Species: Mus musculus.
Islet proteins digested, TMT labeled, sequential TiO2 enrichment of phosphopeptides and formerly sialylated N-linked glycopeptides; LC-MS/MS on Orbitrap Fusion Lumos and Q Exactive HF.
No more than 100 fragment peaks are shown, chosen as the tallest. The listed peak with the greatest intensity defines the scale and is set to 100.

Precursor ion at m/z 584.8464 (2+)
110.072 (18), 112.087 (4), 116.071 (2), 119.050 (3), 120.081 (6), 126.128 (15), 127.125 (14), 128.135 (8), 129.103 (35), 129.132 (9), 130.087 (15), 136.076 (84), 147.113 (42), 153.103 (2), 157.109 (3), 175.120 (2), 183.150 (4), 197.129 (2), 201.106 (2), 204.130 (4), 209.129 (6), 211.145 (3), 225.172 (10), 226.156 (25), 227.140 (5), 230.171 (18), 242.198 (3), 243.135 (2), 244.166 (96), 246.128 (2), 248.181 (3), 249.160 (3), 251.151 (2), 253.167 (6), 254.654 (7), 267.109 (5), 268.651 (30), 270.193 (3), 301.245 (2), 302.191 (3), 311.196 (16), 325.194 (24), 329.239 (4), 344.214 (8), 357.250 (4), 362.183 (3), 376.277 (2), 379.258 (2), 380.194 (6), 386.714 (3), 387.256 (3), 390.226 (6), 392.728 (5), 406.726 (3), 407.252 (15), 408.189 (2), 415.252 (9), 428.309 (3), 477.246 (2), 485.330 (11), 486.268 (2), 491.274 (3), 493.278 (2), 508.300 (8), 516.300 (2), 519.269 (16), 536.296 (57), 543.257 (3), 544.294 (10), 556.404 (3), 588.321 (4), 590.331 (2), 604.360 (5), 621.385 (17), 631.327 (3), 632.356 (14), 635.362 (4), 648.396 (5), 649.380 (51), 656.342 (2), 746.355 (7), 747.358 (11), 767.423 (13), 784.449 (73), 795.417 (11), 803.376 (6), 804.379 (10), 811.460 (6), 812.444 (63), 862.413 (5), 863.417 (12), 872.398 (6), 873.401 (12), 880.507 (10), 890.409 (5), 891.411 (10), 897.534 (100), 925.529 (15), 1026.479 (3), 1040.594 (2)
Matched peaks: 147.113 is y1 +K; 244.166 is y2 +P; 357.250 is y3 +I; 1040.594 is y8; 812.444 is b6; 406.726 is b6 2+; 925.529 is b7 +I; 129.103 is y1-H2O; 130.087 is y1-NH3; 226.156 is y2-H2O; 227.140 is y2-NH3; 519.269 is b4-H2O; 795.417 is b6-NH3; 784.449 is a6; 897.534 is a7; 120.081 is imm. F
Likeliest peptide: KKIS[Phospho]FKIPK
Confidence: 0.98
Share of listed intensity explained: 41%
Neutral mass: 1167.678 Da
Residues whose order the peaks leave open: K2-K6